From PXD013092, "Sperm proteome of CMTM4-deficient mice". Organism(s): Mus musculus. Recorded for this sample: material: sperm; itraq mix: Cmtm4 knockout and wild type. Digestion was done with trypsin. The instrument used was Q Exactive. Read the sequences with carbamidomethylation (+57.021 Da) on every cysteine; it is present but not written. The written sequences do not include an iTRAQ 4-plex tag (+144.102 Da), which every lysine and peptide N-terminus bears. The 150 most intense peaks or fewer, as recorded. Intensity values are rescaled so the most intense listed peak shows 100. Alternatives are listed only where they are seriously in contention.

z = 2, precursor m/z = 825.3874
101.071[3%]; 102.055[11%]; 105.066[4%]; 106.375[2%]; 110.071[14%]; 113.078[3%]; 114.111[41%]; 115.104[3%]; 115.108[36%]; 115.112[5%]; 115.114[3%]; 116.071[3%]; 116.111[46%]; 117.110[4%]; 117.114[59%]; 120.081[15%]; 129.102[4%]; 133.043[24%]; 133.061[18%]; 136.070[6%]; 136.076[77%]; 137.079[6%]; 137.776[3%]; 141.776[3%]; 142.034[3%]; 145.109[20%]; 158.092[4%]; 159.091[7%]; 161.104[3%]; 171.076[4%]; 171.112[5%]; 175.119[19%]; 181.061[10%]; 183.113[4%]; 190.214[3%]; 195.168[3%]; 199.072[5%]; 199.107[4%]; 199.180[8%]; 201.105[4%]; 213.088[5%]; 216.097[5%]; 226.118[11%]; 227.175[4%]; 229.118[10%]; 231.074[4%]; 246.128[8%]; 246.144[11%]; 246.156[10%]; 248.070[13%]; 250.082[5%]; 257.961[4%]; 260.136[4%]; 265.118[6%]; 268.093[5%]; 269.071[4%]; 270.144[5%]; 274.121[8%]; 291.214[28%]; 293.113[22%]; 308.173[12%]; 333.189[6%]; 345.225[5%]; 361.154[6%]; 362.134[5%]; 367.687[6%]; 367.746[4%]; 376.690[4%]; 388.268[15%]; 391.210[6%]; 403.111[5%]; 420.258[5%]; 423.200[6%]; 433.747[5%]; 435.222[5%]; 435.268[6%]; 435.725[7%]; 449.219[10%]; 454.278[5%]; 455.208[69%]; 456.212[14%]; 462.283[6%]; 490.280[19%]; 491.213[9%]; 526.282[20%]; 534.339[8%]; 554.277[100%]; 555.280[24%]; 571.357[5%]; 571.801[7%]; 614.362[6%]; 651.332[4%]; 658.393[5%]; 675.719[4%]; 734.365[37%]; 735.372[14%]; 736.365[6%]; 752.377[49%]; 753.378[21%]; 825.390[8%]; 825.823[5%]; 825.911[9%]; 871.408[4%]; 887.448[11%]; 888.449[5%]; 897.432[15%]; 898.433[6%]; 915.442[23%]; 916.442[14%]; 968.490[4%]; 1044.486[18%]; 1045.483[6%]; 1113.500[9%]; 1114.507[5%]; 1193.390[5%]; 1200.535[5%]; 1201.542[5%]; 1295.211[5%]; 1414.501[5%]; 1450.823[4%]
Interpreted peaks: [(133.061, "y1"), (246.144, "y2"), (308.173, "b1"), (455.208, "b2"), (554.277, "b3"), (651.332, "b4"), (752.377, "b5"), (915.442, "b6"), (1044.486, "b7"), (229.118, "y2-NH3"), (391.210, "b2-CH4SO"), (490.280, "b3-CH4SO"), (734.365, "b5-H2O"), (897.432, "b6-H2O"), (1113.500, "b8-H2O"), (526.282, "a3"), (887.448, "a6"), (825.390, "parent²⁺"), (171.112, "int(PT-CO)"), (199.107, "int(PT)"), (199.180, "int(LL-CO)"), (227.175, "int(LL)"), (246.128, "int(CL-CO)"), (248.070, "int(SC)"), (265.118, "int(TY)"), (274.121, "int(CL)"), (293.113, "int(YE)"), (361.154, "int(SCL)"), (491.213, "int(PTYE)"), (102.055, "imm(E)"), (133.043, "imm(C(cam))"), (136.076, "imm(Y)"), (145.109, "tag ion"), (114.111, "reporter"), (115.104, "reporter"), (115.108, "reporter"), (115.112, "reporter"), (115.114, "reporter"), (116.111, "reporter"), (117.110, "reporter"), (117.114, "reporter"), (137.079, "imm(Y) 13C"), (456.212, "b2 13C"), (555.280, "b3 13C"), (735.372, "b5-H2O 13C"), (753.378, "b5 13C"), (888.449, "a6 13C"), (898.433, "b6-H2O 13C"), (916.442, "b6 13C"), (1045.483, "b7 13C"), (1114.507, "b8-H2O 13C")]
Proposed sequence: YM[+15.9949]VPTYESCLLN (confidence 99%)
Formula: C70[13C]3H112N15[15N]O23S2
Precursor error: +0.2 ppm
Bonds covered: 9 of 11
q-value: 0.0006
Protein match: Parkin coregulated gene protein homolog (Pacrg, Q9DAK2)
Protein's organism: Mus musculus